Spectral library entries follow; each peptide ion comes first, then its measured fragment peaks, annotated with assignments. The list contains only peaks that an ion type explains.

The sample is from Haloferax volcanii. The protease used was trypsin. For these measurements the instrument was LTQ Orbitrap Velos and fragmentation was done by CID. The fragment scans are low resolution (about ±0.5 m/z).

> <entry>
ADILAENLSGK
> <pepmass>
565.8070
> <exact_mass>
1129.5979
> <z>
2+
204.20[0.05] <y2>;272.30[0.03] <a3>;
291.25[0.08] <y3>;300.20[0.20] <b3>;
385.36[0.07] <a4>;404.33[0.04] <y4>;
413.32[0.16] <b4>;456.49[0.05] <a5>;
472.91[0.19] <y9++>;484.37[0.17] <b5>;
518.47[0.16] <y5>;613.54[0.11] <b6>;
629.57[0.05] <y6-H2O>;647.47[0.60] <y6>;
648.51[0.03] <y6 isotope>;718.53[1.00] <y7>;
719.60[0.06] <y7 isotope>;823.62[0.04] <b8-NH3>;
831.62[0.47] <y8>;832.60[0.04] <y8 isotope>;
840.68[0.10] <b8>;910.72[0.04] <b9-NH3>;
927.59[0.13] <b9>;944.75[0.06] <y9>
Reliability: 99%